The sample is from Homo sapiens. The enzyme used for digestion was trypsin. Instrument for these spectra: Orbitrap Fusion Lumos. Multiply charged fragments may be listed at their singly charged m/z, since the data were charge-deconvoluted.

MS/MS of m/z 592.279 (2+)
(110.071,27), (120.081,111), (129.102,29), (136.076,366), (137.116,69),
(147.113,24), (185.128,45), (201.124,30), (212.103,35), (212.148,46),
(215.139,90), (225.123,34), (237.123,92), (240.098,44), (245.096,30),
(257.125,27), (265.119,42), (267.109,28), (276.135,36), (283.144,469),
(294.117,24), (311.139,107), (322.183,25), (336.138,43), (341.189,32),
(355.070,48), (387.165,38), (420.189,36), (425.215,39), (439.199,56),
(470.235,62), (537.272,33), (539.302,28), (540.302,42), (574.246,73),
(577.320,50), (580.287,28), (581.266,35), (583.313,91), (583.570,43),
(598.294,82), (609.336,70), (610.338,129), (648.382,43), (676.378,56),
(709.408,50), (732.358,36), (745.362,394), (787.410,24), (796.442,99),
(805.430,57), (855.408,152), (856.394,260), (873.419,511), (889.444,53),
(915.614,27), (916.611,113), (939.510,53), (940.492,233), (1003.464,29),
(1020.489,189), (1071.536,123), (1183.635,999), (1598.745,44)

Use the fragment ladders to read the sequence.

With a charge of 2+, the precursor at m/z 592.279 amounts to 1182.543 Da as a neutral molecule.

Here is the y series, read from the C-terminus and starting from water plus a proton (19.018):
y? 212.148: +193.130 = a stretch that the mass alone does not identify
y? 341.189: +129.041 = E
y? 470.235: +129.046 = E
y? 598.294: +128.059 = Q
y? 745.362: +147.068 = F
y? 873.419: +128.057 = Q
y? 1020.489: +147.070 = F
From the end of the y ladder to the whole peptide (MH+): 163.06 = Y

b fragments, read from the N-terminus, starting with one proton (1.007):
b2 311.139: +310.132 = possibly F + Y
b3 439.199: +128.060 = Q

Together the steps give YFQFQEE[193.130 Da], with each open stretch written as its mass.

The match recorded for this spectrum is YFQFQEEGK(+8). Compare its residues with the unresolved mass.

Gap 193.130 -> GK(+8) (193.131)
Calculated mass 1182.544 Da; observed 1182.543 Da.

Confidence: 99%
Labelled peaks:
ion	m/z
y2	212.15
y3	341.19
y4	470.24
y5	598.29
y6	745.36
y7	873.42
y8	1020.49
b2	311.14
b3	439.20
y1-H2O	137.12
y5-H2O	580.29
y5-NH3	581.27
y7-H2O	855.41
y7-NH3	856.39
y8-NH3	1003.46
a2	283.14
int(FQ)	276.14
Imm-F	120.08
Imm-Y	136.08